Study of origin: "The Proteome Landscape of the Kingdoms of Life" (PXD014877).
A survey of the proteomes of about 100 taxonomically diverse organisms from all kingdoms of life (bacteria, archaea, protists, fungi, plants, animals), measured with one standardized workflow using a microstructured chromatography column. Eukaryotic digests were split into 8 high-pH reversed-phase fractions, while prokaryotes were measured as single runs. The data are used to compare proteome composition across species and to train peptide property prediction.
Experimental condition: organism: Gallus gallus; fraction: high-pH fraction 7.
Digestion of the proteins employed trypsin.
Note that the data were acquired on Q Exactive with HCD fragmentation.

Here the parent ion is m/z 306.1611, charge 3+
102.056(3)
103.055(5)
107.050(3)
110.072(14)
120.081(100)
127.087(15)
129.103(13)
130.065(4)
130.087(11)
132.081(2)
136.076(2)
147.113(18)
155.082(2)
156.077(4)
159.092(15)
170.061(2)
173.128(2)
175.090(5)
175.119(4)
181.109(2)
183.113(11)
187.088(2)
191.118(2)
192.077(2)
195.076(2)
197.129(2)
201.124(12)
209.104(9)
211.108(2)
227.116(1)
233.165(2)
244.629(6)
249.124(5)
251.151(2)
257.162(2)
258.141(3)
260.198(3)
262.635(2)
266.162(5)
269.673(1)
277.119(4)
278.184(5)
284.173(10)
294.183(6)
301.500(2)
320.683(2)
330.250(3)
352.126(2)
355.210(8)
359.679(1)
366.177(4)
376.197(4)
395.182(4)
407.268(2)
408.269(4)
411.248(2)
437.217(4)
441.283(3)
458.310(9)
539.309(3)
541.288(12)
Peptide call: FEVWAHK
Confidence in the match: confident, 99%
Other possibilities: none in contention
Modified residues: none
Molecular formula: C45H61N11O10
Mass error: +1.3 ppm
Backbone bonds with an ion: 5 of 6
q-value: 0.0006
Protein: Alpha-mannosidase 2C1 (MAN2C1, A0A8V0ZHZ5)
Protein positions: 847-853
Taxon: Gallus gallus
Measured neutral mass: 915.461 Da
Stretches of unproven order: F1-E2
Fragment ions:
102.056(3) E immonium
103.055(5) unassigned
107.050(3) unassigned
110.072(14) H immonium
120.081(100) F immonium
127.087(15) unassigned
129.103(13) y1-H2O
130.065(4) unassigned
130.087(11) y1-NH3
132.081(2) unassigned
136.076(2) unassigned
147.113(18) y1
155.082(2) unassigned
156.077(4) unassigned
159.092(15) W immonium
170.061(2) unassigned
173.128(2) unassigned
175.090(5) unassigned
175.119(4) unassigned
181.109(2) internal AH-CO
183.113(11) unassigned
187.088(2) unassigned
191.118(2) unassigned
192.077(2) unassigned
195.076(2) unassigned
197.129(2) unassigned
201.124(12) unassigned
209.104(9) internal AH
211.108(2) unassigned
227.116(1) unassigned
233.165(2) unassigned
244.629(6) unassigned
249.124(5) a2
251.151(2) unassigned
257.162(2) unassigned
258.141(3) unassigned
260.198(3) unassigned
262.635(2) y4-NH3++
266.162(5) y2-H2O
269.673(1) unassigned
277.119(4) b2
278.184(5) unassigned
284.173(10) y2
294.183(6) unassigned
301.500(2) unassigned
320.683(2) y5++
330.250(3) unassigned
352.126(2) unassigned
355.210(8) y3
359.679(1) unassigned
366.177(4) unassigned
376.197(4) y6-H2O++
395.182(4) internal WAH
407.268(2) unassigned
408.269(4) unassigned
411.248(2) unassigned
437.217(4) unassigned
441.283(3) unassigned
458.310(9) unassigned
539.309(3) unassigned
541.288(12) y4